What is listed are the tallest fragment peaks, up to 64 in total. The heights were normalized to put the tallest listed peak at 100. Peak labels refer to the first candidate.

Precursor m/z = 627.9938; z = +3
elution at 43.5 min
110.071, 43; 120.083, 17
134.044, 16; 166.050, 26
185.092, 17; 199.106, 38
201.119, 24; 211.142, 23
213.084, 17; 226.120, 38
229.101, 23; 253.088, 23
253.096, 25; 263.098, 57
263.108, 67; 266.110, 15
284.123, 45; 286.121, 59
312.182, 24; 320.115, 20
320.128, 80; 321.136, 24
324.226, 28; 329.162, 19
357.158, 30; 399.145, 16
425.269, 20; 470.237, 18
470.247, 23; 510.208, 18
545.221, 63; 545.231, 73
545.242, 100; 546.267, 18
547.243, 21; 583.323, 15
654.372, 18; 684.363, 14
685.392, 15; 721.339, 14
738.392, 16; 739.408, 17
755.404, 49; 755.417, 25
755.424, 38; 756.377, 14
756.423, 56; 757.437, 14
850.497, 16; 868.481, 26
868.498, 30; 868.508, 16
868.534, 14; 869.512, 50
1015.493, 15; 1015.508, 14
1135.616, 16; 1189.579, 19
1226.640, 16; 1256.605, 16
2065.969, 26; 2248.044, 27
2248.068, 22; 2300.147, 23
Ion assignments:
y5 545.242
y3 320.128
y2 263.108
int PMG 286.121
b2 199.106
b8 868.498
int PMGA 357.158
int PLL 324.226
y1 166.050
b7 755.417
b3 312.182
y3 isotope 321.136
b4 425.269
int PMGAL 470.237
b7-NH3 738.392
b8-H2O 850.497
b11-H2O 1135.616
int PLLMQ 583.323
b6 684.363
Call: TPLLMQALPMGALPQGPM(ox)
Certainty: 99%
Competing matches: -
PTMs: oxidation on M18
Formula: C83H140N20O23S3
Calculated monoisotopic mass: 1880.9562 Da
Intensity explained: 35%
Backbone bonds with an ion: 10 of 17
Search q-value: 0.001
Taxon: Homo sapiens
Precursor neutral mass: 1880.960 Da
Stretches of unproven order: T1-P2, M5-Q6, P9-L13, P14-Q15
Probable co-eluting peptide: DPADIIHDFQRGLTAYHDISLD, 4+, precursor 628.81. Ions: y1 134.044, b2 213.084, b3 284.123, b4 399.145, b18 2065.969, y20 2300.147

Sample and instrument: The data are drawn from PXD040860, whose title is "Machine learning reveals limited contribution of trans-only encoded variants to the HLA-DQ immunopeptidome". Species: Homo sapiens. Sample conditions: run type: fraction series; strain: IHW09013; material: HLA-homozygous B lymphoblastoid cells; medium: RPMI with 15% fetal bovine serum and sodium pyruvate; extract: HLA-DQ-bound peptides (SPVL3 antibody affinity eluate); fraction: RP-HPLC fraction 26. Prep note: protease digestion skipped. Spectrometer: TripleTOF 5600.